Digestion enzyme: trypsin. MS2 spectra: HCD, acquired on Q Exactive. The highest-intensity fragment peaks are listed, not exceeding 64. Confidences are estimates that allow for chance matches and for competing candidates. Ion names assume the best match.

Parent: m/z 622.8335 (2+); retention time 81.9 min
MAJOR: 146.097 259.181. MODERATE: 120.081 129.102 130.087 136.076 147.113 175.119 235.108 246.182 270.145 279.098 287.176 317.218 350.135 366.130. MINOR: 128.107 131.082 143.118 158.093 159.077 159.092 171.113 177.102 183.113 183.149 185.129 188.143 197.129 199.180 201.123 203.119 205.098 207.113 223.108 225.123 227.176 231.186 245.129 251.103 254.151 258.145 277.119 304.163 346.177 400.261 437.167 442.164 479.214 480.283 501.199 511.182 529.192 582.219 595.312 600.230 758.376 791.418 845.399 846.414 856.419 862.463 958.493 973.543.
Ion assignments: y1 +K 147.113, y2 +V 246.182, y3 +A 317.218, y4 +Y 480.283, y5 +D 595.312, y6 +Y 758.376, y7 +S 845.399, y8 +L 958.493, b2 +[Delta:H(2)C(2)]-LF 287.176, b3 +L 400.261, y1-H2O 129.102, y1-NH3 130.087, a2 259.181, int(AV-CO) 143.118, int(AV) 171.113, int(LS-H2O) 183.113, int(LS) 201.123, int(YA-CO) 207.113, int(SY-CO) 223.108, int(YA) 235.108, int(SY) 251.103, int(YD) 279.098, int(DYA) 350.135, int(SYD) 366.130, int(YDY) 442.164, int(LSYD) 479.214, int(SYDY) 529.192, imm F 120.081, imm Y 136.076
Top candidate: [Delta:H(2)C(2)]-LFLSYDYAVK
Assignment confidence: 90%
Calculated monoisotopic mass: 1243.6489 Da
Precursor mass error: +2.9 ppm
Explained intensity: 62%
Cleavages seen: 8 of 9
Neutral mass: 1243.652 Da